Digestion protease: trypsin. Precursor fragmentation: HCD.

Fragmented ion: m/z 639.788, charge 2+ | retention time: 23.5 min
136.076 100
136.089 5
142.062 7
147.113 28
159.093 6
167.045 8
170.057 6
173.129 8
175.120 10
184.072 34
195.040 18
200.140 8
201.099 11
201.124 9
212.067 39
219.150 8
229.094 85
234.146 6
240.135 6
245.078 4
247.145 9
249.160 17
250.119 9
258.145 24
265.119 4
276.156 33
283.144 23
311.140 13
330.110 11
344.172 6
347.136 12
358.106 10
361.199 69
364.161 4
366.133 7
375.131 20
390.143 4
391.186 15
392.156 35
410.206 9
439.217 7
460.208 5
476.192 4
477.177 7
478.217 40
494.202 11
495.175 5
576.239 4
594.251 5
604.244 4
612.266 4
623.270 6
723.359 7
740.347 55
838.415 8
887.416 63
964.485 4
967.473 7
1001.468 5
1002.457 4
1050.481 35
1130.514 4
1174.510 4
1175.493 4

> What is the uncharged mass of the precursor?
From (m/z − 1.00728) × 2 we get 1277.561 Da.

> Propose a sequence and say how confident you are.
NNYFVYSDEK - 99%

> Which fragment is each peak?
- 136.076: Y immonium
- 147.113: y1
- 201.099: a2
- 212.067: b2-NH3
- 219.150: internal FV-CO
- 229.094: b2
- 245.078: internal DE
- 247.145: internal FV
- 258.145: y2-H2O
- 276.156: y2
- 283.144: internal YF-CO
- 311.140: internal YF
- 364.161: a3
- 366.133: internal YSD
- 375.131: b3-NH3
- 391.186: y3
- 392.156: b3
- 410.206: internal YFV
- 460.208: y4-H2O
- 478.217: y4
- 495.175: internal YSDE
- 623.270: y5-H2O
- 740.347: y6
- 887.416: y7
- 1050.481: y8

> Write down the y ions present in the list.
y1, y2, y3, y4, y6, y7 and y8.

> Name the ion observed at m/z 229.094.
The peak at m/z 229.094 comes from b2, that is, the first 2 residues (NN), charge 1+.

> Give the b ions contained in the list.
b2 and b3.

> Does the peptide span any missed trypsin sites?
No missed cleavages.